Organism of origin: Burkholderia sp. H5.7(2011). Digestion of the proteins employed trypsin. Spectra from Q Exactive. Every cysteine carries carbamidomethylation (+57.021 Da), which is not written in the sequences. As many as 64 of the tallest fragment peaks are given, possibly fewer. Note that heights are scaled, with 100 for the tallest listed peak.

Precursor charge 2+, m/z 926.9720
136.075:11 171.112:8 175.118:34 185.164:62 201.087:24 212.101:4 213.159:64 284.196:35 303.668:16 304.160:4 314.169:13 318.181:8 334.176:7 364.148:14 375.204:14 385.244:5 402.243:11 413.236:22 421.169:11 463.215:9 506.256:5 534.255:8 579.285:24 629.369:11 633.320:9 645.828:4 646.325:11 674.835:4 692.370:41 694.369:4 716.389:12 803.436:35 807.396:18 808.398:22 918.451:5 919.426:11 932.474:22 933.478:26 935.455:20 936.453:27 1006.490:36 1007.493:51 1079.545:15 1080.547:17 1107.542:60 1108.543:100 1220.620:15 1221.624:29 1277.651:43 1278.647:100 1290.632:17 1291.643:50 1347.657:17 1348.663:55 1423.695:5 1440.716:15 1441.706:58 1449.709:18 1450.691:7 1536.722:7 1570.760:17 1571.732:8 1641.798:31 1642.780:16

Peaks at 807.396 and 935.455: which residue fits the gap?
A gap of 128.059 fits glutamine (Q), residue mass 128.059.

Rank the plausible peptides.
VIAEYGLTAQDLGFAER (confident, 99%)

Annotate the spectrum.
175.12 is y1 | 304.16 is y2 | 579.29 is y5 | 692.37 is y6 | 807.40 is y7 | 935.46 is y8 | 1006.49 is y9 | 1107.54 is y10 | 1220.62 is y11 | 1277.65 is y12 | 1440.72 is y13 | 213.16 is b2 | 284.20 is b3 | 413.24 is b4 | 633.32 is b6 | 185.16 is a2 | 385.24 is a4 | 918.45 is parent-NH3++ | 314.17 is internal IAE | 318.18 is internal LGF | 334.18 is internal YGL | 364.15 is internal AEY | 421.17 is internal AEYG | 463.22 is internal EYGL | 136.08 is Imm-Y